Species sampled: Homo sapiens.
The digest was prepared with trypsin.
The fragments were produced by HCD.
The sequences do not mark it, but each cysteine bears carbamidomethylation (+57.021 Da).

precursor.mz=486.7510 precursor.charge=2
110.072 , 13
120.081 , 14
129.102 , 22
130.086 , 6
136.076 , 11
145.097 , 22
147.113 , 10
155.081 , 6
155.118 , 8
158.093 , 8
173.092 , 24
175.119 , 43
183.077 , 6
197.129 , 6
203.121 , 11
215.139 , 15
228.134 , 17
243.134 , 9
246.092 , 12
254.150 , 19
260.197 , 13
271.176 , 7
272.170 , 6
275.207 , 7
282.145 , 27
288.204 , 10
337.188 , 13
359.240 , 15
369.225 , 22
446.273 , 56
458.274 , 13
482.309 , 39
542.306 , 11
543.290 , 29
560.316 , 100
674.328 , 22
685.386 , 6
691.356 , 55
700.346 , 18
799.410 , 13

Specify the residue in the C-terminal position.
R, that is, arginine.

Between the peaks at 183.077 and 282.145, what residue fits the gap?
A difference of 99.068 is observed; it matches valine (V), residue mass 99.068.

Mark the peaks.
ion	m/z
y1	175.119
y2	288.204
y3	359.240
y4	446.273
y5	560.316
y6	691.356
b2	183.077
b3	282.145
y1-NH3	158.093
y2-NH3	271.176
y5-H2O	542.306
y5-NH3	543.290
y6-NH3	674.328
a2	155.081
a3	254.150
internal MN	246.092

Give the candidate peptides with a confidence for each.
{"[Gln->pyro-Glu]-QAVMNSALR": "confident"}

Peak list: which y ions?
y1, y2, y3, y4, y5 and y6.

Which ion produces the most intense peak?
m/z 560.316 represents y5, namely the last 5 residues (NSALR), charge 1+.

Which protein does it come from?
RNA-binding protein 7 (RBM7, Q9Y580), residues 144 to 152.